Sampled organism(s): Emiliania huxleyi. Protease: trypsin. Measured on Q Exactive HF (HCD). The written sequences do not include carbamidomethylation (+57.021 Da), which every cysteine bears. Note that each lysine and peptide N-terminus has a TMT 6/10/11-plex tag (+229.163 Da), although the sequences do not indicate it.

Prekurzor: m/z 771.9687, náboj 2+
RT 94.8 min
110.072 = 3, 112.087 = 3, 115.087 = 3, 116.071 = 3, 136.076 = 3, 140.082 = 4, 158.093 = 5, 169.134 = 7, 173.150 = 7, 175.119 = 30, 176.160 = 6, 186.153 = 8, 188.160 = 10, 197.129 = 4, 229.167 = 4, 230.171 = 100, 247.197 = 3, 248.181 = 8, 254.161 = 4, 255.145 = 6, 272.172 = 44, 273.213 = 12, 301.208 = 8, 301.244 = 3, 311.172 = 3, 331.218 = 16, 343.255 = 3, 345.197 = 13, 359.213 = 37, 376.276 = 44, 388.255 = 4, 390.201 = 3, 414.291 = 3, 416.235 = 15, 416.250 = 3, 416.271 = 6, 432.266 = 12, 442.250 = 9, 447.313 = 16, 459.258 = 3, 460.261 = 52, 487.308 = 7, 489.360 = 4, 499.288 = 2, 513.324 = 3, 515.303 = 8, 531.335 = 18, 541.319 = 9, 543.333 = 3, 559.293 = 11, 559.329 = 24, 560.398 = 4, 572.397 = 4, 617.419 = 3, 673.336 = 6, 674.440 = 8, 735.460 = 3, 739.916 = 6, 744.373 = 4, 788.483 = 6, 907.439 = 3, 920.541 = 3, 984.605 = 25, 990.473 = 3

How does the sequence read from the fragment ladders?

Neutral mass 1541.923 Da (precursor m/z 771.9687, 2+).

y series from the C-terminal end, starting value H2O + H+ (19.018):
y1 376.276: +357.258 = K(+229.16)
y2 447.313: +71.037 = A
y3 560.398: +113.085 = L/I
y4 617.419: +57.021 = G
y5 674.440: +57.021 = G
y6 788.483: +114.043 = N
y8 984.605: +196.122 = a gap consistent with P + V
Taking the last y ion from MH+ leaves 558.33 = a stretch that the mass alone does not identify

The b series is read from the N-terminus and starts from a proton (1.007):
b1 359.213: +358.206 = E with the terminal +229.16
b2 460.261: +101.048 = T
b3 559.329: +99.068 = V

Sequence with mass gaps: ETV<gap 196.122>NGGLAK. L = Leu or Ile.

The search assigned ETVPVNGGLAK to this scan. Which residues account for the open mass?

- PV: calculated 196.121, observed 196.122
Whole peptide: calculated 1541.918 Da, measured 1541.923.

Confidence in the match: 99%
Fragment assignments: y1 = 376.276, y2 = 447.313, y3 = 560.398, y4 = 617.419, y5 = 674.440, y6 = 788.483, y8 = 984.605, b1 = 359.213, b2 = 460.261, b3 = 559.329, b2-H2O = 442.250, b3-H2O = 541.319, a1 = 331.218, a2 = 432.266, a3 = 531.335, int(VP-CO) = 169.134, int(VP) = 197.129, int(PVN) = 311.172, tag ion = 230.171